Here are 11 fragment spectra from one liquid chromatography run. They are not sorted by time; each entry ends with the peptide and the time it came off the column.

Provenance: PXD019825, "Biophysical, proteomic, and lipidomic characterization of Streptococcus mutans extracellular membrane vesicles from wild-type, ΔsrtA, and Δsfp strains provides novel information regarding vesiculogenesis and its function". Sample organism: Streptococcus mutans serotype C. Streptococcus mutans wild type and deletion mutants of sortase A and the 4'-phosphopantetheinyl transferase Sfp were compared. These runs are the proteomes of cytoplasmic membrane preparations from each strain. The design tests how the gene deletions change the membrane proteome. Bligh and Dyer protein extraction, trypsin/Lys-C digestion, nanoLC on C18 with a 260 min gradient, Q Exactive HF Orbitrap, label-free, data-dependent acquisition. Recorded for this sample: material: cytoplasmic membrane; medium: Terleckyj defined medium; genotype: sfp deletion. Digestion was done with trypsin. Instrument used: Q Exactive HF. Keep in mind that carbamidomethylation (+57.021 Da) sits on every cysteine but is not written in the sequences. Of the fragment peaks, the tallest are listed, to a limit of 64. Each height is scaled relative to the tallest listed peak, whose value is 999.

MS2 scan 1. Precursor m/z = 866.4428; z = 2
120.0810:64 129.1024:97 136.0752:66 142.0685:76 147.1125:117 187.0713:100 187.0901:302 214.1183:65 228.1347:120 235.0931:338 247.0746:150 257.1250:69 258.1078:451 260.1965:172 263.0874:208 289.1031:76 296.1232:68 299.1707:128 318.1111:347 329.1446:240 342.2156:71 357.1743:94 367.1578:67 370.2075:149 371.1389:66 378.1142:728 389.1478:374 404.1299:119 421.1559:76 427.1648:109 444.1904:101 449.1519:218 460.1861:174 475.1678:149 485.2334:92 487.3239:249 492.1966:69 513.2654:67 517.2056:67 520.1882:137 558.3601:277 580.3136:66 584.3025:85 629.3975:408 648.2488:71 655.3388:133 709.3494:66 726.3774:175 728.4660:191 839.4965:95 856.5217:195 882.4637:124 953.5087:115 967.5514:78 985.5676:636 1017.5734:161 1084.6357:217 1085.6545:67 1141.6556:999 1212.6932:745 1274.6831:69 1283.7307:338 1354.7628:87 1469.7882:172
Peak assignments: 147.1125 is y1 +K | 260.1965 is y2 +I | 487.3239 is y4 +NI | 558.3601 is y5 +A | 629.3975 is y6 +A | 728.4660 is y7 +V | 856.5217 is y8 +Q | 985.5676 is y9 +E | 1084.6357 is y10 +V | 1141.6556 is y11 +G | 1212.6932 is y12 +A | 1283.7307 is y13 +A | 1354.7628 is y14 +A | 1469.7882 is y15 +D | 263.0874 is b2 +MM | 378.1142 is b3 +D | 449.1519 is b4 +A | 520.1882 is b5 +A | 648.2488 is b7 +AG | 129.1024 is y1-H2O | 839.4965 is y8-NH3 | 967.5514 is y9-H2O | 235.0931 is a2 | 421.1559 is a4 | 492.1966 is a5 | 187.0713 is internal-DA | 214.1183 is internal-AAA | 228.1347 is internal-QV | 247.0746 is internal-MD | 257.1250 is internal-AAN | 258.1078 is internal-EQ | 299.1707 is internal-QVA | 318.1111 is internal-MDA | 329.1446 is internal-DAAA | 357.1743 is internal-VEQ | 370.2075 is internal-QVAA | 389.1478 is internal-MDAA
Best candidate: MMDAAAGVEQVAANIIK [confident]
Retention time: 107.5 min

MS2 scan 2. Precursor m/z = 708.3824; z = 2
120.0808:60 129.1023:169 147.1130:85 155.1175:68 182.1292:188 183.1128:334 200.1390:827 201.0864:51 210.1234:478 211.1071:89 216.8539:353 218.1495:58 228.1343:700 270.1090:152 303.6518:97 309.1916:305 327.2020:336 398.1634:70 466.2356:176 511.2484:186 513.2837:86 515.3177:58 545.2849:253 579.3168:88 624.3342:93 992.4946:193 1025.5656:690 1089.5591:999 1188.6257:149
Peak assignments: 147.1130 is y1 +K | 218.1495 is y2 +A | 466.2356 is y4 +M(+15.99)T | 579.3168 is y5 +I | 1089.5591 is y10 | 545.2849 is y10++ | 1188.6257 is y11 +V | 228.1343 is b2 +QV | 327.2020 is b3 +V | 129.1023 is y1-H2O | 515.3177 is y5-CH4SO | 1025.5656 is y10-CH4SO | 513.2837 is y10-CH4SO++ | 210.1234 is b2-H2O | 211.1071 is b2-NH3 | 309.1916 is b3-H2O | 200.1390 is a2 | 270.1090 is internal-PGD | 398.1634 is internal-PGDQ | 511.2484 is internal-PGDQL | 624.3342 is internal-PGDQLI
Best candidate: QVVPGDQLIM(+15.99)TAK [confident]
Retention time: 52.4 min

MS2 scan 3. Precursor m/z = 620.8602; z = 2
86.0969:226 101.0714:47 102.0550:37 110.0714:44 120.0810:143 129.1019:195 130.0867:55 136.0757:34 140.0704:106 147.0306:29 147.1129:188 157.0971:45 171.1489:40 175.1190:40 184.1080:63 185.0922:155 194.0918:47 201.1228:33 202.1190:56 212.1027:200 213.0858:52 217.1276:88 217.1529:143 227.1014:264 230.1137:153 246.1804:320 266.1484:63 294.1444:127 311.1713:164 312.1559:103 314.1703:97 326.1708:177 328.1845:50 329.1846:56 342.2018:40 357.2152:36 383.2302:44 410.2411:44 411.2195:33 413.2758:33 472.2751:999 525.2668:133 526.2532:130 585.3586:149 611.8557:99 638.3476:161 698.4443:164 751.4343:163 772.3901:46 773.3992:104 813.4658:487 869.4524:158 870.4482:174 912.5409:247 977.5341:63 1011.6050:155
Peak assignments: 147.1129 is y1 +K | 246.1804 is y2 +V | 472.2751 is y4 +PE | 585.3586 is y5 +L | 698.4443 is y6 +L | 813.4658 is y7 +D | 912.5409 is y8 +V | 1011.6050 is y9 +V | 230.1137 is b2 +QT | 329.1846 is b3 +V | 129.1019 is y1-H2O | 130.0867 is y1-NH3 | 357.2152 is y3-H2O | 212.1027 is b2-H2O | 213.0858 is b2-NH3 | 311.1713 is b3-H2O | 312.1559 is b3-NH3 | 410.2411 is b4-H2O | 411.2195 is b4-NH3 | 525.2668 is b5-H2O | 526.2532 is b5-NH3 | 638.3476 is b6-H2O | 751.4343 is b7-H2O | 977.5341 is b9-H2O | 101.0714 is a1 | 202.1190 is a2 | 611.8557 is prec-H2O++ | 201.1228 is internal-TV | 227.1014 is internal-PE | 314.1703 is internal-VVD | 326.1708 is internal-PEV | 328.1845 is internal-VDL | 342.2018 is internal-DLL | 86.0969 is immonium L/I | 102.0550 is immonium E
Best candidate: QTVVDLLPEVK [confident]
Retention time: 80.0 min

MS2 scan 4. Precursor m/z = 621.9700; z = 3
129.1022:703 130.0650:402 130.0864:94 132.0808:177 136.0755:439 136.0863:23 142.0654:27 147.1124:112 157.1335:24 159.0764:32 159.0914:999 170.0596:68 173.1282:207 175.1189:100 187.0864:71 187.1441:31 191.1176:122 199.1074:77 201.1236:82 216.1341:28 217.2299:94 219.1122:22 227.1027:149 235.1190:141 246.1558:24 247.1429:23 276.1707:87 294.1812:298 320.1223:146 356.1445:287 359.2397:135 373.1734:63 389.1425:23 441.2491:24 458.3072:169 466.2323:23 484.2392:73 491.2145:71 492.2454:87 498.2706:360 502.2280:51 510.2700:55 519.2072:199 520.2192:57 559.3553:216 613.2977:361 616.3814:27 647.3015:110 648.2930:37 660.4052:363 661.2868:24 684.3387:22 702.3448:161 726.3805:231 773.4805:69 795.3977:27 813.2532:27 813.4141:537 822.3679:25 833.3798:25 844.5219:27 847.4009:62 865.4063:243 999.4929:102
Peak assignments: 147.1124 is y1 +K | 294.1812 is y2 +F | 441.2491 is y3 +F | 498.2706 is y4 +G | 613.2977 is y5 +D | 726.3805 is y6 +I | 813.4141 is y7 +S | 999.4929 is y8 +W | 219.1122 is b2 +AF | 702.3448 is b6 | 865.4063 is b7 +Y | 129.1022 is y1-H2O | 130.0864 is y1-NH3 | 276.1707 is y2-H2O | 795.3977 is y7-H2O | 684.3387 is b6-H2O | 847.4009 is b7-H2O | 191.1176 is a2 | 173.1282 is internal-SI-CO | 199.1074 is internal-PE-CO | 201.1236 is internal-SI | 227.1027 is internal-PE | 320.1223 is internal-DGF | 356.1445 is internal-PEE | 373.1734 is internal-SIDG | 484.2392 is internal-KPEE | 502.2280 is internal-WSID | 519.2072 is internal-PEEY | 136.0755 is immonium Y | 159.0914 is immonium W
Best candidate: AFKPEEYWSIDGFFK [confident]
Probably co-isolated: SKPHVNIGTIGHVDHGKTTLTAAITTVLAR/5 at m/z 622.55, with 175.1189 is y1 | 216.1341 is b2 | 246.1558 is y2 | 359.2397 is y3 | 458.3072 is y4 | 559.3553 is y5 | 660.4052 is y6 | 844.5219 is y8
Retention time: 102.3 min

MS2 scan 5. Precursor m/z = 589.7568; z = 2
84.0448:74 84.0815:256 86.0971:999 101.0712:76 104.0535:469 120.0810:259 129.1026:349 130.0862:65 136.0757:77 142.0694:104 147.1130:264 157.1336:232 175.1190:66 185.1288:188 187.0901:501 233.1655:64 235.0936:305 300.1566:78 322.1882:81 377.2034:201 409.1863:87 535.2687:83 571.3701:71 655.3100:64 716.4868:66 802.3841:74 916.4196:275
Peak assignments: 147.1130 is y1 +K | 377.2034 is y3 +TE | 655.3100 is y5 +FM | 802.3841 is y6 +F | 916.4196 is y7 +N | 129.1026 is y1-H2O | 130.0862 is y1-NH3 | 235.0936 is a2 | 409.1863 is internal-NFF | 84.0448 is immonium E-H2O | 84.0815 is immonium K-NH3 | 104.0535 is immonium M | 120.0810 is immonium F
Best candidate: MMNFFMTEK [confident]
Retention time: 75.3 min

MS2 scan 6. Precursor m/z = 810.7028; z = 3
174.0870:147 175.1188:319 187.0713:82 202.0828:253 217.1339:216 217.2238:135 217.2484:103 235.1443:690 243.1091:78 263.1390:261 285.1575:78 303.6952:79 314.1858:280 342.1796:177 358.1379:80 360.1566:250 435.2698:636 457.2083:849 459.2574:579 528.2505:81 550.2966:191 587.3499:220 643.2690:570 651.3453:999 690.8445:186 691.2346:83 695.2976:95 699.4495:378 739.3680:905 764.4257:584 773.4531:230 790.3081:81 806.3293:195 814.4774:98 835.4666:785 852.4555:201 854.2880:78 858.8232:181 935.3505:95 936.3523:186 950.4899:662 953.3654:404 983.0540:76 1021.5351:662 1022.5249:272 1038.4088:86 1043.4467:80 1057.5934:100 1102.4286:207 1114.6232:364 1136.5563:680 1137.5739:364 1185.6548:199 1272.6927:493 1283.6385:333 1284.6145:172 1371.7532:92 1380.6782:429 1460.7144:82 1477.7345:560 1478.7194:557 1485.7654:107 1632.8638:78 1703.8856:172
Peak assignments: 175.1188 is y1 +R | 435.2698 is y3 +FI | 550.2966 is y4 +D | 651.3453 is y5 +T | 764.4257 is y6 +L | 835.4666 is y7 +A | 950.4899 is y8 +D | 1021.5351 is y9 +A | 1136.5563 is y10 +D | 1283.6385 is y11 +F | 1380.6782 is y12 +P | 690.8445 is y12++ | 1477.7345 is y13 +P | 739.3680 is y13++ | 263.1390 is b2 +VY | 806.3293 is b8 | 953.3654 is b9 +M(+15.99) | 1460.7144 is y13-NH3 | 935.3505 is b9-H2O | 235.1443 is a2 | 187.0713 is internal-GE | 243.1091 is internal-GGQ | 342.1796 is internal-PPF | 358.1379 is internal-DGGQ | 360.1566 is internal-PFD | 457.2083 is internal-PPFD | 643.2690 is internal-PPFDAD
Best candidate: VYGEDGGQM(+15.99)PPFDADALTDFIR [confident]
Retention time: 116.0 min

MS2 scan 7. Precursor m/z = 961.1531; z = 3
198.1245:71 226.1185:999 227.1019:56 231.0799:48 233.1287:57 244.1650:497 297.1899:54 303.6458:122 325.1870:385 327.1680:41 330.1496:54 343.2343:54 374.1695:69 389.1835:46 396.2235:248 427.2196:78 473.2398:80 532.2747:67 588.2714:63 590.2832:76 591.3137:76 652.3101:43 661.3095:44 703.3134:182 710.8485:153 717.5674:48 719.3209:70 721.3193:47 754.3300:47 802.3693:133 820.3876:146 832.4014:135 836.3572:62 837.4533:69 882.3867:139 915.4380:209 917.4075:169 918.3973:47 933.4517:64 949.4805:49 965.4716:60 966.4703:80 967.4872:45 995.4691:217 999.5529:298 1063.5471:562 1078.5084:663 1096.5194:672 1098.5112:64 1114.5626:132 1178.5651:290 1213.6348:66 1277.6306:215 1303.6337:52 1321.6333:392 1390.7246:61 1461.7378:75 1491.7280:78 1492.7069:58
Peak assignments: 244.1650 is y2 +PK | 343.2343 is y3 +V | 591.3137 is y5 +M(+15.99)T | 837.4533 is y7 +FV | 1063.5471 is y9 +PE | 532.2747 is y9++ | 1178.5651 is y10 +D | 1277.6306 is y11 +V | 1390.7246 is y12 +I | 1461.7378 is y13 +A | 590.2832 is b5 | 882.3867 is b7 +YE | 995.4691 is b8 +L | 1096.5194 is b9 +T | 1321.6333 is b11 +PQ | 1491.7280 is b13 +VA | 949.4805 is y8-NH3 | 999.5529 is y9-CH4SO | 1078.5084 is b9-H2O | 1303.6337 is b11-H2O | 233.1287 is a2 | 198.1245 is internal-PQ-CO | 226.1185 is internal-PQ | 227.1019 is internal-PE | 325.1870 is internal-PQV | 327.1680 is internal-TPQ | 374.1695 is internal-PEF | 396.2235 is internal-PQVA | 427.2196 is internal-PLTD | 473.2398 is internal-PEFV | 719.3209 is internal-PLTDYE | 721.3193 is internal-PEFVM(+15.99)T
Best candidate: YPLTDYELTPQVAIVDPEFVM(+15.99)TVPK [confident]
Retention time: 121.4 min

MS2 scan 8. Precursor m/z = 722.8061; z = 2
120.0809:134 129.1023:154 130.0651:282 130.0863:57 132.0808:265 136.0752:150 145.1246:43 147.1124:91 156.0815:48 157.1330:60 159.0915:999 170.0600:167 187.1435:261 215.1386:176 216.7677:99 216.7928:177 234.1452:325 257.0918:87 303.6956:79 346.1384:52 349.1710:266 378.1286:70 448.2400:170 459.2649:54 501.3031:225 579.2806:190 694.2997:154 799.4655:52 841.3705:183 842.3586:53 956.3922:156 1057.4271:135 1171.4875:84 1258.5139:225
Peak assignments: 147.1124 is y1 +K | 234.1452 is y2 +S | 349.1710 is y3 +D | 448.2400 is y4 +V | 579.2806 is y5 +M | 694.2997 is y6 +D | 841.3705 is y7 +F | 956.3922 is y8 +D | 1171.4875 is y10 +NT | 1258.5139 is y11 +S | 129.1023 is y1-H2O | 130.0863 is y1-NH3 | 378.1286 is internal-DFD | 120.0809 is immonium F | 159.0915 is immonium W
Best candidate: WSNTDFDMVDSK [confident]
Retention time: 65.2 min

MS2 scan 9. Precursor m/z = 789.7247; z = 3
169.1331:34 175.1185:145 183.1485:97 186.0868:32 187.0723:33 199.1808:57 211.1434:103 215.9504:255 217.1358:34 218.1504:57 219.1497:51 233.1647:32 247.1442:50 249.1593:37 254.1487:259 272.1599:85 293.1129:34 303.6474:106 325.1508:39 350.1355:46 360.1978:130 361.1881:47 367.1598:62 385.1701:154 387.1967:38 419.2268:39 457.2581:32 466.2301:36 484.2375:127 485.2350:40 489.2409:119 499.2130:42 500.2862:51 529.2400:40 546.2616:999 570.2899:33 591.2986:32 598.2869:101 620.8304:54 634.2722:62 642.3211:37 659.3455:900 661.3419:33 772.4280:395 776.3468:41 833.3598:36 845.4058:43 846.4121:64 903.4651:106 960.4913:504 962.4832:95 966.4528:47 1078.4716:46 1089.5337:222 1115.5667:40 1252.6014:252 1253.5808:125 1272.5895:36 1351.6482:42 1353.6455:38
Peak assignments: 175.1185 is y1 +R | 360.1978 is y3 +NA | 489.2409 is y4 +E | 546.2616 is y5 +G | 659.3455 is y6 +I | 772.4280 is y7 +I | 903.4651 is y8 +M | 960.4913 is y9 +G | 1089.5337 is y10 +E | 1252.6014 is y11 +Y | 272.1599 is b3 +GTI | 419.2268 is b4 +F | 1115.5667 is b11 | 529.2400 is y5-NH3 | 642.3211 is y6-NH3 | 966.4528 is y18-NH3++ | 254.1487 is b3-H2O | 500.2862 is b5-H2O | 186.0868 is internal-NA | 187.0723 is internal-EG | 219.1497 is internal-FV-CO | 247.1442 is internal-FV | 293.1129 is internal-YE | 350.1355 is internal-YEG | 361.1881 is internal-FVN | 385.1701 is internal-PGTE | 484.2375 is internal-PGTEV
Best candidate: GTIFVNPGTEVYEGMIIGENAR [confident]
Retention time: 106.0 min

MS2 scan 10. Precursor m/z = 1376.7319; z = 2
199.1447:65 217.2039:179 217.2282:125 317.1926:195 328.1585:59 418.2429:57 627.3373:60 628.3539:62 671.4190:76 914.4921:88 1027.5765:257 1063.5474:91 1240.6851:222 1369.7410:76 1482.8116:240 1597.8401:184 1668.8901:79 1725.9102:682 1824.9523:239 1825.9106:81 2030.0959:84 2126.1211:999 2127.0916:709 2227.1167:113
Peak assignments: 317.1926 is y3 +AAR | 671.4190 is y7 | 914.4921 is y9 +NE | 1240.6851 is y12 +NVL | 1369.7410 is y13 +E | 1482.8116 is y14 +L | 1597.8401 is y15 +D | 1668.8901 is y16 +A | 1824.9523 is y18 +VG | 2126.1211 is y21 +PGF | 1063.5474 is y21++ | 199.1447 is b2 +VV | 627.3373 is b6 | 1027.5765 is b10 | 1725.9102 is b17 | 328.1585 is internal-AQQ
Best candidate: VVAQQTPGFVGADLENVLNEAALVAAR [confident]
Retention time: 139.0 min

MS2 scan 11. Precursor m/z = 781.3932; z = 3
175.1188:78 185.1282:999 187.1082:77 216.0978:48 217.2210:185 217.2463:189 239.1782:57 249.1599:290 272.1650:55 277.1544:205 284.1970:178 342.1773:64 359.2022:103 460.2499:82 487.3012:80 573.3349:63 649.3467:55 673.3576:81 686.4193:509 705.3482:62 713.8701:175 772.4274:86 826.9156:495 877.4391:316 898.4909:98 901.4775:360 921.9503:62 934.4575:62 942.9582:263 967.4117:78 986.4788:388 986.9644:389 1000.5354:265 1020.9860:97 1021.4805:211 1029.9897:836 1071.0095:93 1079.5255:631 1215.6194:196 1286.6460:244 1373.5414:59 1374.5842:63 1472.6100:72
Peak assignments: 175.1188 is y1 +R | 359.2022 is y3 +PS | 460.2499 is y4 +T | 573.3349 is y5 +L | 686.4193 is y6 +L | 898.4909 is y8 +PD | 649.3467 is y11++ +REN | 713.8701 is y12++ +E | 826.9156 is y14++ +PE | 877.4391 is y15++ +T | 942.9582 is y16++ +M | 986.4788 is y17++ +S | 1029.9897 is y18++ +S | 1079.5255 is y19++ +V | 185.1282 is b2 +AI | 284.1970 is b3 +V | 342.1773 is y3-NH3 | 705.3482 is y12-NH3++ | 1020.9860 is y18-H2O++ | 1021.4805 is y18-NH3++ | 1071.0095 is y19-NH3++ | 187.1082 is internal-VS
Best candidate: AIVSSMTPEERENPDLLTPSR [confident]
Probably co-isolated: YIASQVEVADAGALR/2 at m/z 781.91, with 277.1544 is b2 | 487.3012 is y5 | 673.3576 is y7 | 772.4274 is y8 | 901.4775 is y9 | 1000.5354 is y10
Retention time: 60.3 min